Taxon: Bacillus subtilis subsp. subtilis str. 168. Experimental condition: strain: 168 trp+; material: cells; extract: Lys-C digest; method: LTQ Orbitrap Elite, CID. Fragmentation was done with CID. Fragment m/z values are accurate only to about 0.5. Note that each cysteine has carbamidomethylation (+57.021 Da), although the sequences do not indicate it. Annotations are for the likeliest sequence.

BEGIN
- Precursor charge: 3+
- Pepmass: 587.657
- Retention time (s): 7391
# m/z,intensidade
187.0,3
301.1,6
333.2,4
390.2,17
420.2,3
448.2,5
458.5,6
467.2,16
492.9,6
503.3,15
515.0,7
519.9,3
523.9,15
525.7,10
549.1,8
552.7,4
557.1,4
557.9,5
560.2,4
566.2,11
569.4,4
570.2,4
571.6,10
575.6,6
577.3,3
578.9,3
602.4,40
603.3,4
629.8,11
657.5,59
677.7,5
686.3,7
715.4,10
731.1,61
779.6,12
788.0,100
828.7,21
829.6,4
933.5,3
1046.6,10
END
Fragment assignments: 333.2 y3 +GEK | 390.2 y4 +G | 503.3 y5 +L | 602.4 y6 +V | 715.4 y7 +I | 828.7 y8 +L | 492.9 y9²⁺ +R | 657.5 y12²⁺ +ESL | 731.1 y13²⁺ +F | 788.0 y14²⁺ +N | 525.7 y14³⁺ | 187.0 b2 +DA | 301.1 b3 +N | 448.2 b4 +F | 577.3 b5 +E | 933.5 b8 +SLR | 467.2 b8²⁺ | 1046.6 b9 +L | 523.9 b9²⁺ | 629.8 b11²⁺ +IV | 686.3 b12²⁺ +L | 560.2 b5-NH3 | 515.0 b9-H2O²⁺ | 571.6 b10-H2O²⁺ | 549.1 y10²⁺ or a5 | 603.3 y6 iso1 | 829.6 y8 iso1
Proposed sequence: DANFESLRLIVLGGEK (0.99)
Modified residues: none; Molecular formula: C78H129N21O25; Matched intensity: 86%; Bonds covered: 11 of 15; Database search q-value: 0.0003; Source protein: Surfactin synthase subunit 2 (srfAB, Q04747); Residues: 1751-1766; Organism: Bacillus subtilis; Neutral mass: 1759.949 Da; Residues whose order the peaks leave open: D1-A2, S6-L7, G14-K16